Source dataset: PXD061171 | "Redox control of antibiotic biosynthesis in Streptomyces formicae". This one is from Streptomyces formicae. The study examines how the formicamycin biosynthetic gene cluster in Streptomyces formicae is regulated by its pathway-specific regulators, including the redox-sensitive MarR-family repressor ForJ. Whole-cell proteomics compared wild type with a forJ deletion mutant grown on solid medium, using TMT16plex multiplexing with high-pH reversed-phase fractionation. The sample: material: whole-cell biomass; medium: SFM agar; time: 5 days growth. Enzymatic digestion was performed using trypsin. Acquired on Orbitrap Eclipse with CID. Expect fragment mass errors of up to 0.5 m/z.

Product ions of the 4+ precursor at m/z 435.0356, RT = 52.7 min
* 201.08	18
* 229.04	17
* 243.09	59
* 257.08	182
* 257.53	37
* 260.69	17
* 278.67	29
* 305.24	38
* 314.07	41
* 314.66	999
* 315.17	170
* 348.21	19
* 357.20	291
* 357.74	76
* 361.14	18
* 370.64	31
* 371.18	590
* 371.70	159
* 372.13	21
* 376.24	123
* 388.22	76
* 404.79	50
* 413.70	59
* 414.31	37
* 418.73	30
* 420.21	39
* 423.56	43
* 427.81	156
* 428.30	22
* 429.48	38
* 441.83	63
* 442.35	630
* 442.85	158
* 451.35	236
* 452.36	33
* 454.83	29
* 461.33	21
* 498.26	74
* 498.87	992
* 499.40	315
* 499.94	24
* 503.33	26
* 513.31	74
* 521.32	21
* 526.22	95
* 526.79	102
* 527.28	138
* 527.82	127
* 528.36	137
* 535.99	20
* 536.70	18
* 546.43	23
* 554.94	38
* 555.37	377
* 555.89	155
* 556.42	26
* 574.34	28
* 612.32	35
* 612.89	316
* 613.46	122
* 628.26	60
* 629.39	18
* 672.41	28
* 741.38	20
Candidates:
- [+304.2071]-AHDILK[+304.2071]K[+304.2071] (confidence 99%)
Chemical formula: C61[13C]21H140N14[15N]6O19
Calculated monoisotopic mass: 1736.1130 Da
Share of listed intensity explained: 60%
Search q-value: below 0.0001
Protein: ABC transport protein BldKB (KY5_5222c, A0A291QEL2)
Neutral mass: 1736.113 Da
Order taken from the database: none
Fragment assignments:
* 201.08	18 <none>
* 229.04	17 <none>
* 243.09	59 <none>
* 257.08	182 <b2++>
* 257.53	37 <none>
* 260.69	17 <none>
* 278.67	29 <none>
* 305.24	38 <none>
* 314.07	41 <none>
* 314.66	999 <b3++>
* 315.17	170 <none>
* 348.21	19 <none>
* 357.20	291 <none>
* 357.74	76 <none>
* 361.14	18 <none>
* 370.64	31 <none>
* 371.18	590 <b4++>
* 371.70	159 <none>
* 372.13	21 <none>
* 376.24	123 <b1>
* 388.22	76 <none>
* 404.79	50 <none>
* 413.70	59 <none>
* 414.31	37 <none>
* 418.73	30 <none>
* 420.21	39 <none>
* 423.56	43 <none>
* 427.81	156 <b5++>
* 428.30	22 <none>
* 429.48	38 <none>
* 441.83	63 <none>
* 442.35	630 <y2++>
* 442.85	158 <none>
* 451.35	236 <y1>
* 452.36	33 <y1 isotope>
* 454.83	29 <none>
* 461.33	21 <none>
* 498.26	74 <none>
* 498.87	992 <y3++>
* 499.40	315 <none>
* 499.94	24 <none>
* 503.33	26 <none>
* 513.31	74 <b2>
* 521.32	21 <none>
* 526.22	95 <none>
* 526.79	102 <none>
* 527.28	138 <none>
* 527.82	127 <none>
* 528.36	137 <none>
* 535.99	20 <none>
* 536.70	18 <none>
* 546.43	23 <none>
* 554.94	38 <none>
* 555.37	377 <y4++>
* 555.89	155 <none>
* 556.42	26 <none>
* 574.34	28 <none>
* 612.32	35 <none>
* 612.89	316 <y5++>
* 613.46	122 <none>
* 628.26	60 <b3>
* 629.39	18 <b3 isotope>
* 672.41	28 <none>
* 741.38	20 <b4>